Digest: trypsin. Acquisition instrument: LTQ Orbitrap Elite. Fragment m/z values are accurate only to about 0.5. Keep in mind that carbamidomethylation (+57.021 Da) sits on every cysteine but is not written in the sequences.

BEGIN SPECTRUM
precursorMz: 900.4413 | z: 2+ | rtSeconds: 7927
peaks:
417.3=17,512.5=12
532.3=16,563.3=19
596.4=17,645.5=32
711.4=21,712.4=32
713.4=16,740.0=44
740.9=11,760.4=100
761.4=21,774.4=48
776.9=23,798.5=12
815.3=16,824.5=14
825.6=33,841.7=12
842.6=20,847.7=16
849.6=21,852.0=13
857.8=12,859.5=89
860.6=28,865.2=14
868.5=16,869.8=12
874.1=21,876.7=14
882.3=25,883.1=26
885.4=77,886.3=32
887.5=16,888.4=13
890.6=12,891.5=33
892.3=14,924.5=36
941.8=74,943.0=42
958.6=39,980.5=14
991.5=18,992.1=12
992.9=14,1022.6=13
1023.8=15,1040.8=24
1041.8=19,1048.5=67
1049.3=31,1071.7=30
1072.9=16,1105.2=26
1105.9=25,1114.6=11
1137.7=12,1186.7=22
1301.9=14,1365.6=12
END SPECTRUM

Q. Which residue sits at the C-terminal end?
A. Arginine (R).

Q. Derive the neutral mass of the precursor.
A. Take the m/z, subtract 1.00728, multiply what remains by 2, and you get 1798.868 Da.

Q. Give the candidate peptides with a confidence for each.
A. QQELDDLVVDLDNQR
Confidence: high, 99%

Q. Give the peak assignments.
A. y3 = 417.3, y4 = 532.3, b5-H2O = 596.4, y5 = 645.5, b6-H2O = 711.4, b6-NH3 = 712.4, b6-NH3 13C = 713.4, y6 = 760.4, y6 13C = 761.4, b7-H2O = 824.5, b7 = 842.6, y7 = 859.5, y7 13C = 860.6, p-H2O++ = 891.5, y8 = 958.6, b9-H2O = 1022.6, b9 = 1040.8, b9 13C = 1041.8, y9 = 1071.7, y9 13C = 1072.9, b10-H2O = 1137.7, y10 = 1186.7, y11 = 1301.9, b12-H2O = 1365.6

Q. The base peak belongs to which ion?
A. Peak m/z 760.4 -> y6: the last 6 residues (DLDNQR), charge 1+.

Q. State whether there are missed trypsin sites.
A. None.